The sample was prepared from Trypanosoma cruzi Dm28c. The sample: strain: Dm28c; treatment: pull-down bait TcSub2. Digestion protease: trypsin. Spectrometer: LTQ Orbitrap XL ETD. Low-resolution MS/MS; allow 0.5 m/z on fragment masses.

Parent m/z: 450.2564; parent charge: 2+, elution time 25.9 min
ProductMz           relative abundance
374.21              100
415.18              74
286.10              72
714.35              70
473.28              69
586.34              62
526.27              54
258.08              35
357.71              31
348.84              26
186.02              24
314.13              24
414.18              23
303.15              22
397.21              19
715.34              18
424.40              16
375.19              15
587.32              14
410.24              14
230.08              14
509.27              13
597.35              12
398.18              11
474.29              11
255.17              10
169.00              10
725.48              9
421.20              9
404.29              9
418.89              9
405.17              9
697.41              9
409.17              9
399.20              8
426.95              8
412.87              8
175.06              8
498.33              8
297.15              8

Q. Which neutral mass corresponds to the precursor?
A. 898.498 Da, where the mass equals 2 times (m/z − 1.00728).

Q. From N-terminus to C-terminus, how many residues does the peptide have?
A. Residues: 8.

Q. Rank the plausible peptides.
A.
1) GQQLVAQR (firm, 99%)

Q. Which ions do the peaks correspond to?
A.
175.06  y1
303.15  y2
374.21  y3
473.28  y4
586.34  y5
714.35  y6
357.71  y6(2+)
186.02  b2
314.13  b3
526.27  b5
597.35  b6
725.48  b7
169.00  b2-17
297.15  b3-17
409.17  b4-18
410.24  b4-17
509.27  b5-17
286.10  a3
498.33  a5
697.41  y6-17 or a7
375.19  y3 M+1
474.29  y4 M+1
587.32  y5 M+1
715.34  y6 M+1